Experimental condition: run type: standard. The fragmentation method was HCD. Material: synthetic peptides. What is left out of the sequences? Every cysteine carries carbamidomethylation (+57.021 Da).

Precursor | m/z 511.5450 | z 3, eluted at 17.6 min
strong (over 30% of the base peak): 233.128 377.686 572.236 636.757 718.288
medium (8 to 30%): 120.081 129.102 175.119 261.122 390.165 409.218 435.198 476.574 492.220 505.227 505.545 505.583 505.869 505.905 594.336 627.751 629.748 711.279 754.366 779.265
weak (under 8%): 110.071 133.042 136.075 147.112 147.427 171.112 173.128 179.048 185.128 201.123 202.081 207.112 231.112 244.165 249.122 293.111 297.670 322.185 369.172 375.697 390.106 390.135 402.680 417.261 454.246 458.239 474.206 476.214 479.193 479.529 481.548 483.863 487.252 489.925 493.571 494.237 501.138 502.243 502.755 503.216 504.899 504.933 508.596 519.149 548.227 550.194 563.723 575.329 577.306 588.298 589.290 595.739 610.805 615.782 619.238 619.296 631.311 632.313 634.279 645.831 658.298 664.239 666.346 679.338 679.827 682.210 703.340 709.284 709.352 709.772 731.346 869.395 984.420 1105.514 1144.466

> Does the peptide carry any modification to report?
No, none to report.

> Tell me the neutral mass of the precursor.
Taking the proton mass 1.00728 off the m/z and then multiplying by 3 gives 1531.613 Da.

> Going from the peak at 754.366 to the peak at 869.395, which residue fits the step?
Gap 115.029: aspartate (D), residue mass 115.027.

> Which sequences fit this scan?
PYECNDCGKSFR (99%)

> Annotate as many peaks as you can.
120.081 imm(F); 133.042 imm(C(cam)); 136.075 imm(Y); 175.119 y1; 233.128 a2; 261.122 b2; 293.111 int(YE); 297.670 y5 2+; 322.185 y2; 369.172 y6-NH3 2+; 377.686 y6 2+; 390.106 int(CND); 390.165 b3; 409.218 y3; 435.198 y7 2+; 479.193 y11 3+; 479.529 y11 3+ isotope; 492.220 y8 2+; 505.545 p-H2O 3+; 505.869 p-NH3 3+; 519.149 int(ECND); 550.194 b4; 563.723 y9-NH3 2+; 572.236 y9 2+; 577.306 y5-NH3; 594.336 y5; 627.751 y10-H2O 2+; 636.757 y10 2+; 664.239 b5; 709.284 y11-H2O 2+; 709.772 y11-NH3 2+; 718.288 y11 2+; 754.366 y6; 779.265 b6; 869.395 y7